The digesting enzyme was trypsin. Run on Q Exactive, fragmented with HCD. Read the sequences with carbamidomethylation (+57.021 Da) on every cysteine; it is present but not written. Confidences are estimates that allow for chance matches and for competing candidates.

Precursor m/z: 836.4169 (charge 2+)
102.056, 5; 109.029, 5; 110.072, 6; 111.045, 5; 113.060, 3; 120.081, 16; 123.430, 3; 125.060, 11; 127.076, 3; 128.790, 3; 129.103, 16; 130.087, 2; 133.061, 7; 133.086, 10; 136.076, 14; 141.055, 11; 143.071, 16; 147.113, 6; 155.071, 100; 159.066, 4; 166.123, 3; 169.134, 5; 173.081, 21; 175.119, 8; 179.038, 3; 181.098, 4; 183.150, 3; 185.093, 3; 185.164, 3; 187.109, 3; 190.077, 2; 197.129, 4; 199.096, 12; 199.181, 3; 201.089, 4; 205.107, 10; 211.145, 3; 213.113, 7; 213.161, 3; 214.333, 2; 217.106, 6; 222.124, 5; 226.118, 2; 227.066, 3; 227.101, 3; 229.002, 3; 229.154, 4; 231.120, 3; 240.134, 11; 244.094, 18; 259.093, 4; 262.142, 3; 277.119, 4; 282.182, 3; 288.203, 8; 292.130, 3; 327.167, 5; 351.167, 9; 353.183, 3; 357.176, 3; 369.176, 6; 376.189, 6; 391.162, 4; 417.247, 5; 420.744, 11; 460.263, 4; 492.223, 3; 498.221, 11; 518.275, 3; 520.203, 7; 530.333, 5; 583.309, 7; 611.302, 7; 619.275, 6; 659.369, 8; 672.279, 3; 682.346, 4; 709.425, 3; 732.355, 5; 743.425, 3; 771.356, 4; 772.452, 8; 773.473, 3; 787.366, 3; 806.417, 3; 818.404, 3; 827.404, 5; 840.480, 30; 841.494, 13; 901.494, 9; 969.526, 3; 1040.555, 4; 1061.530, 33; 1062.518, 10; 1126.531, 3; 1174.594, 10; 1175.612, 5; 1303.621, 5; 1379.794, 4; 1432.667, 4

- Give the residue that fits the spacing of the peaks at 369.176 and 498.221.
  The separation is 129.045, consistent with glutamate (E) at residue mass 129.043.

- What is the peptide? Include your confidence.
  [Gln->pyro-Glu]-QKEEICELELELR
Match probability: 99%

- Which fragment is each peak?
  [(1061.530, "y8"), (498.221, "b4"), (240.134, "b2"), (1174.594, "y9"), (351.167, "b3-H2O"), (901.494, "y7"), (175.119, "y1"), (659.369, "y5"), (288.203, "y2"), (772.452, "y6"), (611.302, "b5"), (583.309, "a5"), (369.176, "b3"), (530.333, "y4"), (827.404, "prec-H2O++"), (417.247, "y3"), (102.056, "Imm-E"), (222.124, "b2-H2O")]

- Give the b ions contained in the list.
  b2, b3, b4 and b5.

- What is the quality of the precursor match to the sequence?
  The calculated m/z equals 836.4165; accordingly, the error equals +0.4 ppm.

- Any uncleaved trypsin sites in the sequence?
  The peptide has 1, after K2.